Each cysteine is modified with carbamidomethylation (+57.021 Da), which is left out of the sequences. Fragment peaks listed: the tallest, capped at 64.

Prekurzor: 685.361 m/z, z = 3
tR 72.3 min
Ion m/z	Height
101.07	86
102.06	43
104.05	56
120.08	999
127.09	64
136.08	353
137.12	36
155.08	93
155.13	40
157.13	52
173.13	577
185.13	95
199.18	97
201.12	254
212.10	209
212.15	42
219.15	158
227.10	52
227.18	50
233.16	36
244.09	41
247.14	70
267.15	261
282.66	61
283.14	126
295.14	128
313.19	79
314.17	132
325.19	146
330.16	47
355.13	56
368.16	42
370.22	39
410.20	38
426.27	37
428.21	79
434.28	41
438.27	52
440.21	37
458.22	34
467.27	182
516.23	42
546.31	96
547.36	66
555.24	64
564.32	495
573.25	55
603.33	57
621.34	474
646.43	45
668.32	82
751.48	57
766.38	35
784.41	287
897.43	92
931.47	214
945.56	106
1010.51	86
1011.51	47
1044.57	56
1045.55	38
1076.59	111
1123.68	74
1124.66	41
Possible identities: {"SLEGADLPNLLFYGPPGTGK(+8.01)": 0.99}
Modified residues: a heavy SILAC label on K20
Calculated monoisotopic mass: 2053.0612 Da
Intensity explained: 72%
Measured neutral mass: 2053.061 Da
Fragment assignments: F immonium = 120.08, a_2 = 173.13, y_6 = 564.32, y_7 = 621.34, Y immonium = 136.08, y_8 = 784.41, b_2 = 201.12, y_9 = 931.47, internal PN = 212.10, y_5 = 467.27, internal LPN = 325.19, internal LL-CO = 199.18, y_6-H2O = 546.31, internal GP = 155.08, b_9 = 897.43, b_10 = 1010.51, b_7-H2O = 668.32, internal GP-CO = 127.09, b_6-H2O = 555.24, y_6(2+) = 282.66, y_7-H2O = 603.33, y_10 = 1044.57, b_6 = 573.25, internal LPNL = 438.27, internal LL = 227.18, b_3 = 330.16, E immonium = 102.06, y_2 = 212.15, internal FYG = 368.16, internal GAD = 244.09, y_1 = 155.13, y_4 = 370.22, internal PPGTG = 410.20, b_5-H2O = 440.21, y_1-H2O = 137.12, b_5 = 458.22

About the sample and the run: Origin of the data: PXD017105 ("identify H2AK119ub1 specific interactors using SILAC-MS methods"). Sample: Homo sapiens. The sample: strain: HEK293T; material: nuclear extract pull-down; extract: mononucleosome pull-down, in-gel digest; bait: H2AK119ub1 mononucleosome and unmodified H2A mononucleosome mixed. The protein sample was treated with trypsin for digestion. MS2 spectra: HCD, acquired on Q Exactive.